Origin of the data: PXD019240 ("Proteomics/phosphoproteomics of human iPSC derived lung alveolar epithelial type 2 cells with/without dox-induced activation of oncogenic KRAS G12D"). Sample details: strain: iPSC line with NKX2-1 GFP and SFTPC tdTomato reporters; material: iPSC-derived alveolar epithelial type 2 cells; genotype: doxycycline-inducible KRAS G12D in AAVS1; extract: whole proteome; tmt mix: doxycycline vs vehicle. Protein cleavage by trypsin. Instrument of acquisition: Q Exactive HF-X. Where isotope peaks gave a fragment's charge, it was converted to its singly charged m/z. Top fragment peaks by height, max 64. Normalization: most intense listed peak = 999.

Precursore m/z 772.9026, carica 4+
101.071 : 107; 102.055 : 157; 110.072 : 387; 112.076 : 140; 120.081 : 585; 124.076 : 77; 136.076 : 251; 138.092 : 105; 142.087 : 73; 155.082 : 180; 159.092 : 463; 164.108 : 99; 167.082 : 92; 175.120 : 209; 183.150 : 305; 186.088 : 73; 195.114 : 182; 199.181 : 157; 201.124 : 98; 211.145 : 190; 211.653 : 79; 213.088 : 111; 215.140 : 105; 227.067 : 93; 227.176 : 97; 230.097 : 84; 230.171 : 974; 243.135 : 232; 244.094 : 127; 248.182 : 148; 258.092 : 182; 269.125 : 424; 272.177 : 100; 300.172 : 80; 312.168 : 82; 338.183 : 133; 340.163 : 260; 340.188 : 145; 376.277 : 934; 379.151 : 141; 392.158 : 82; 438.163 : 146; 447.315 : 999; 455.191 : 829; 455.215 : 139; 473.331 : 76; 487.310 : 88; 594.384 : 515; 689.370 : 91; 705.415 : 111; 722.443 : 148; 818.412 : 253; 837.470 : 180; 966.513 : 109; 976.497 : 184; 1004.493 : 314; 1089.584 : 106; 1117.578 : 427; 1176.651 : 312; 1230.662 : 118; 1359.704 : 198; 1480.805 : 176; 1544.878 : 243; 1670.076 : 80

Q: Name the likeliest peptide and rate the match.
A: DDTK[+229.1629]EWLIEVPGNADPLEDQFAK[+229.1629] [99%]

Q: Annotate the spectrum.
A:
101.071: Q immonium
102.055: E immonium
120.081: F immonium
155.082: internal-PG
159.092: W immonium
183.150: internal-PL-CO
186.088: internal-NA
199.181: internal-LI-CO
211.145: internal-PL
213.088: internal-DP
215.140: internal-IE-CO
227.176: internal-LI
230.171: intact tag
243.135: internal-IE
244.094: internal-DQ
269.125: internal-PGN
272.177: internal-WL-CO
300.172: internal-WL
340.163: internal-PGNA
340.188: internal-PLE
376.277: y1
447.315: y2
455.191: internal-PGNAD
455.215: internal-DPLE
487.310: internal-K[+229.1629]E
594.384: y3
689.370: b4
705.415: y4-NH3
722.443: y4
818.412: b5
837.470: y5
966.513: y6
976.497: a6
1004.493: b6
1089.584: a7
1117.578: b7
1176.651: y8
1230.662: b8
1359.704: b9